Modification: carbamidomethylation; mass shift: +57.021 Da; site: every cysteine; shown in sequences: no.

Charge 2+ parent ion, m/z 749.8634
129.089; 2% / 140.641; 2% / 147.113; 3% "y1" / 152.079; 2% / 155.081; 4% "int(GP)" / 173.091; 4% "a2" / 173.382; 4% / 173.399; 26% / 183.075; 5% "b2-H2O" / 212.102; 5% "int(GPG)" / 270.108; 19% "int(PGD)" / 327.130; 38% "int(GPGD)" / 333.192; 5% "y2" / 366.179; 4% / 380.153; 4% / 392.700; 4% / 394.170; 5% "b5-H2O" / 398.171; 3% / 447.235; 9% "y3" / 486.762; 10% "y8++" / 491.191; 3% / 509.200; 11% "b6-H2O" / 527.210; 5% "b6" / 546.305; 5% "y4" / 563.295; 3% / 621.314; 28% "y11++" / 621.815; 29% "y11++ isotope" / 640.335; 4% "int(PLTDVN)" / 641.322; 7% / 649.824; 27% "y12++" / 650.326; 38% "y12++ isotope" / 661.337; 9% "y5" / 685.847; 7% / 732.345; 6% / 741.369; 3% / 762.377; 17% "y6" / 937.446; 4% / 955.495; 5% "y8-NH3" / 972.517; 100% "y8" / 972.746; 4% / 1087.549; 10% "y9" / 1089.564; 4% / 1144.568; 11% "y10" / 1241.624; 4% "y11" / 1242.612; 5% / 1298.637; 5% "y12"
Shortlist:
#1 EAGPGDPLTDVNWK (99%)
Calculated monoisotopic mass: 1497.7100 Da
Mass error: +1.5 ppm
Explained intensity: 81%
Cleavages seen: 11 of 13
Protein: DUF58 domain-containing protein (FEAC_03290, A0A0D8FYW0)
Species: Ferrimicrobium acidiphilum
Observed mass: 1497.712 Da
Residues the ladder does not order: E1-A2, P7-L8

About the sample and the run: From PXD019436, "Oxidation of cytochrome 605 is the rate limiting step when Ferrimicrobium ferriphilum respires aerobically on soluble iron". In terms of species, the sample is from Ferrimicrobium acidiphilum DSM 19497. The sample: run type: fraction series; strain: DSM 19497; material: cells; fraction: basic reverse phase fraction 06. Cleaved with trypsin. Setup: Orbitrap Fusion, HCD.